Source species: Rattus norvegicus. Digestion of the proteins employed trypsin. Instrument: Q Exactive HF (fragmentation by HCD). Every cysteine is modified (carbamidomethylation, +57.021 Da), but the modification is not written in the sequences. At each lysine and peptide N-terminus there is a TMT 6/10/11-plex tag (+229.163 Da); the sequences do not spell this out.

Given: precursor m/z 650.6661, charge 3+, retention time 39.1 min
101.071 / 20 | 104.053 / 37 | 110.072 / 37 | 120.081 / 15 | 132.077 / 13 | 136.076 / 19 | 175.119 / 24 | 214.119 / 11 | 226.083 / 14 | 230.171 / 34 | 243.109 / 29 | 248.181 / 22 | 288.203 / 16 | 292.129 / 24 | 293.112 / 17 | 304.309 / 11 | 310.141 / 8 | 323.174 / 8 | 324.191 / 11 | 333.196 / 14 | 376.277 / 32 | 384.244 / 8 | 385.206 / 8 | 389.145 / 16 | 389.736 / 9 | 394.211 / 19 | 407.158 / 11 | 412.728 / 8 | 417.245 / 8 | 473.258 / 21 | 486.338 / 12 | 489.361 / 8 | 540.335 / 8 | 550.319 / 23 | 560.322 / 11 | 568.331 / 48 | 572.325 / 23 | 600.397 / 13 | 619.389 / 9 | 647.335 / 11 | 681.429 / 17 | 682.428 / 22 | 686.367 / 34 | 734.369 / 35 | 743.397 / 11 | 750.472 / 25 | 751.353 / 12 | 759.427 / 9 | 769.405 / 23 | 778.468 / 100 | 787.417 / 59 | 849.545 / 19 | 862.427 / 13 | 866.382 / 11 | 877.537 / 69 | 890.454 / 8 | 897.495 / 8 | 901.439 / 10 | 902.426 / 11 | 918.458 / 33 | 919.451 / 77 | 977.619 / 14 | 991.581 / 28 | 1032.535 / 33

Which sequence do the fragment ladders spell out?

A precursor at m/z 650.6661 with charge 3+ means a neutral mass of 1948.976 Da.

The y ions, taken from the C-terminus, build up from water plus a proton (19.018):
y1 175.119: +156.101 = R
y2 288.203: +113.084 = L/I
y3 417.245: +129.042 = E
y5 647.335: +230.090 = a gap consistent with E + T, or M + V
y6 734.369: +87.034 = S
y7 862.427: +128.058 = Q
y8 919.451: +57.024 = G
y9 1032.535: +113.084 = L/I
Gap between the last y ion and the whole peptide (MH+): 917.45 = unidentified residues

b ions in order from the N-terminus, measured from a proton (1.007):
b2 473.258: +472.251 = a gap consistent with D + Q, or E + N, or G + W, after taking off the terminal +229.16
b3 572.325: +99.067 = V
b4 686.367: +114.042 = N
b5 787.417: +101.050 = T
b6 918.458: +131.041 = M

Together the steps give <gap 472.251>VNTMLGQS<gap 230.090>ELR, with each open stretch written as its mass. I and L are not distinguished.

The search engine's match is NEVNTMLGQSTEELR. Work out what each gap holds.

- [TMT6plex]-NE: calculated 472.248, observed 472.251
- TE: calculated 230.090, observed 230.090
Its calculated mass is 1948.973 Da, and the precursor gives 1948.976.

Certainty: 99%
Interpreted peaks: immonium Q (101.071), immonium M (104.053), y1 (175.119), whole tag (230.171), y2 (288.203), y3 (417.245), b2 (473.258), b3 (572.325), y5 (647.335), b4 (686.367), y6 (734.369), a5 (759.427), b5-H2O (769.405), b5 (787.417), y7 (862.427), b6-NH3 (901.439), y8-NH3 (902.426), b6 (918.458), y8 (919.451), y9 (1032.535)